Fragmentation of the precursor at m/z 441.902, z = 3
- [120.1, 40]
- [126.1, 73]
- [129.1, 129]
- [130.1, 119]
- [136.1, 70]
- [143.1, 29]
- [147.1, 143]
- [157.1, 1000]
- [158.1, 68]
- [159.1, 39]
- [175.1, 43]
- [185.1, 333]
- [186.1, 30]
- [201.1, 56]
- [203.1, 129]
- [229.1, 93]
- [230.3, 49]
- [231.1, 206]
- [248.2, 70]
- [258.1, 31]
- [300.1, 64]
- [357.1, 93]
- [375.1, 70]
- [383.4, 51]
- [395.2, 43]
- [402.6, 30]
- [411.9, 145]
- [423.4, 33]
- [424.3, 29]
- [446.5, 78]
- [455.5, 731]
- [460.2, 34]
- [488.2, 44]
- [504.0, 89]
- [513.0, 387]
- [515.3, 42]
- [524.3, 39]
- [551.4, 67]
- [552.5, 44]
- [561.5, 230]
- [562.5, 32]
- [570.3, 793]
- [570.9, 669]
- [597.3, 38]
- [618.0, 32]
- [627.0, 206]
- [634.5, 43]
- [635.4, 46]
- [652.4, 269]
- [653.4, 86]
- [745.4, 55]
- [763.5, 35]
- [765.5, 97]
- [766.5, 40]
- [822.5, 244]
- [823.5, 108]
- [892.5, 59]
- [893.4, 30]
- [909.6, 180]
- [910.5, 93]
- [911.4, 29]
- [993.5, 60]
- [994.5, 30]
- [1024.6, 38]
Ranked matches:
- ALDDSGLTRFTK - 99%
Mods: none; Molecular formula: C57H94N16O20; Backbone bonds with an ion: 11 of 11; Protein: ABC transporter related (Ccel_3262, B8I0Z5); Protein positions: 248-259; Organism: Ruminiclostridium cellulolyticum; Order taken from the database: none
Peak assignments: y(1) at 147.1, y(2) at 248.2, y(3) at 395.2, y(4) at 551.4, y(5) at 652.4, y(6) at 765.5, y(6)++ at 383.4, y(7) at 822.5, y(7)++ at 411.9, y(8) at 909.6, y(8)++ at 455.5, y(9) at 1024.6, y(9)++ at 513.0, y(10)++ at 570.3, y(11)++ at 627.0, b(2) at 185.1, b(3) at 300.1, y(1)-H2O at 129.1, y(2)-NH3 at 231.1, y(5)-H2O at 634.5, y(5)-NH3 at 635.4, y(9)-H2O++ at 504.0, y(10)-H2O++ at 561.5, a(2) at 157.1, Imm-F at 120.1, y(5) M+1 at 653.4, y(6) M+1 at 766.5, y(7) M+1 at 823.5, y(8) M+1 at 910.5

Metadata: The sample: organism: Ruminiclostridium cellulolyticum + Desulfovibrio vulgaris + Methanospirillum hungatei + Methanosaeta concilii; strain: H10 + Hildenborough + JF-1 + GP6; material: cells (quad-culture cell pellet); medium: modified VM medium with 10 g/L cellulose. Digestion of the proteins employed trypsin. Fragmentation: HCD; instrument: LTQ Orbitrap Elite. Fragment tolerance: 0.5 m/z.